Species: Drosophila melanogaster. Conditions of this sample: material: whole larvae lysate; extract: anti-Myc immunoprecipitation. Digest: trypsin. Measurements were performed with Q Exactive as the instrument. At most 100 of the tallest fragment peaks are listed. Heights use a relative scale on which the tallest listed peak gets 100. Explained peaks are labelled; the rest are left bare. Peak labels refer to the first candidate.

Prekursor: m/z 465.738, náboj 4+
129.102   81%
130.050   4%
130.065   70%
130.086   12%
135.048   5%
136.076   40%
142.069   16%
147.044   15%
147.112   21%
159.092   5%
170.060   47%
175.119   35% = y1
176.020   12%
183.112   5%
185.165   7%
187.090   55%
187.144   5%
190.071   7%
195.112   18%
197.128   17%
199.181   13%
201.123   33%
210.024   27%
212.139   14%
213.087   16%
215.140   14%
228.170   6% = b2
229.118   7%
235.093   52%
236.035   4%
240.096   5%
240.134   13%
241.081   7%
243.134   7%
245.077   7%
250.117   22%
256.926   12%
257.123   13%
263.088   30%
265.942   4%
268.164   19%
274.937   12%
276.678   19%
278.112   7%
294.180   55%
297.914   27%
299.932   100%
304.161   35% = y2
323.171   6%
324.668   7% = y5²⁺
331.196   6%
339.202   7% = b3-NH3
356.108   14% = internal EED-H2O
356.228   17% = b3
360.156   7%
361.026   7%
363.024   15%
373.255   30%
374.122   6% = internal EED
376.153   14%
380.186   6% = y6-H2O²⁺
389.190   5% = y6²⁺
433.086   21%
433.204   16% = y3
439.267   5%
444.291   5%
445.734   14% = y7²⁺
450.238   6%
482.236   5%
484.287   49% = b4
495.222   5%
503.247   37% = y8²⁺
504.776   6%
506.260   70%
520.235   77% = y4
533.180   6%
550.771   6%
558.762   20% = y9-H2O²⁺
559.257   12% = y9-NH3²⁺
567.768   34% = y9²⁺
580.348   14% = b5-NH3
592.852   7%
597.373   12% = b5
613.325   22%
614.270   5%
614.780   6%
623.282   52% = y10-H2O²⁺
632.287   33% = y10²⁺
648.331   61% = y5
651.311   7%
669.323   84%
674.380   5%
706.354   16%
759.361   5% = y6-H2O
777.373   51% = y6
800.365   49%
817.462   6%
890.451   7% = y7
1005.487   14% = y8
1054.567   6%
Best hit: KVQQIEEDLEKSEER
Conf.: 99%
Runners-up: none close
Modifications: none; Calculated mass: 1858.9272 Da; Share of listed intensity explained: 31%; Bond coverage: 13 of 14; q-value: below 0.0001; Stretches of unproven order: K1-V2